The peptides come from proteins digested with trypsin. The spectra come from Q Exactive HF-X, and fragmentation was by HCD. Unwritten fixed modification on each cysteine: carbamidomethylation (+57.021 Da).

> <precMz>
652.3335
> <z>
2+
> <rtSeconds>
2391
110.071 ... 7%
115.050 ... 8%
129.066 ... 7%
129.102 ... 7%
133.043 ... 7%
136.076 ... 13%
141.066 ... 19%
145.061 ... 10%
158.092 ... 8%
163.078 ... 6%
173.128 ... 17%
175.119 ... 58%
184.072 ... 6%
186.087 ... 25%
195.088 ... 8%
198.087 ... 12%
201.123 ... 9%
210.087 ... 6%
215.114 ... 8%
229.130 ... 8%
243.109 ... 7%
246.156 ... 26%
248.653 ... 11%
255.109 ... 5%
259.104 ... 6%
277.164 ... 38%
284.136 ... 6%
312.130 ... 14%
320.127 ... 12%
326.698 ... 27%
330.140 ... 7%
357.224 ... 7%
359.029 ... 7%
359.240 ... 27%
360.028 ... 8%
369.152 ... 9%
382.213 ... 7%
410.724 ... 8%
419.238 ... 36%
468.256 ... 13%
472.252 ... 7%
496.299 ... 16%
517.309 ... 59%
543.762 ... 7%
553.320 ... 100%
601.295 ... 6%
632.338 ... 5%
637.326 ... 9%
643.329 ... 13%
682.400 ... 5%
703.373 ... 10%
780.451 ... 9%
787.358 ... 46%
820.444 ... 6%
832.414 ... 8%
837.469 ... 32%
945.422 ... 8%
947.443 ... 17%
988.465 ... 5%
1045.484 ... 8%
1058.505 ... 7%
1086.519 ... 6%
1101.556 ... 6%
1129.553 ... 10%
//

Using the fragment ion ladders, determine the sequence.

The precursor at m/z 652.3335, charge 2+, has a neutral mass of 1302.652 Da.

y ions read from the C-terminal end; the starting point is water plus a proton (19.018):
y1 175.119: +156.101 = R
y2 246.156: +71.037 = A
y3 359.240: +113.084 = L/I
y5 517.309: +158.069 = tentatively A + S, or G + T, order unknown
y6 632.338: +115.029 = D
y7 703.373: +71.035 = A
y8 832.414: +129.041 = E
y9 947.443: +115.029 = D
Remaining mass between the last y ion and MH+: 356.22 = a gap (residues unknown)

b series, N-terminal end first, starting from the mass of a proton (1.007):
b2 201.123: +200.116 = tentatively L/I + S, or T + V, order unknown
b3 357.224: +156.101 = R
b4 472.252: +115.028 = D
b5 601.295: +129.043 = E
b ion 787.358: +186.063 = tentatively W, or A + D, or E + G, order unknown
b ion 945.422: +158.064 = tentatively A + S, or G + T, order unknown
b ion 1058.505: +113.083 = L/I
b ion 1129.553: +71.048 = A
The gap from the last b ion to the whole peptide (MH+, less water) is 156.10, which corresponds to R

From these steps alone: <gap 200.116>RDEAD<gap 158.064>LAR. I and L are not distinguished.

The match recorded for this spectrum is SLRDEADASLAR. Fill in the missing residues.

- SL: calculated 200.116, observed 200.116
- AS: calculated 158.069, observed 158.064
Peptide mass: 1302.653 Da (calculated).

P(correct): 99%
Peak identities: 175.119 y1+, 246.156 y2+, 359.240 y3+, 517.309 y5+, 632.338 y6+, 703.373 y7+, 832.414 y8+, 947.443 y9+, 201.123 b2+, 357.224 b3+, 472.252 b4+, 601.295 b5+, 787.358 b7+, 945.422 b9+, 1058.505 b10+, 1129.553 b11+, 158.092 y1-NH3+, 229.130 y2-NH3+, 1086.519 y10-NH3+, 543.762 y10-NH3++, 173.128 a2+, 1101.556 a11+, 643.329 prec-H2O++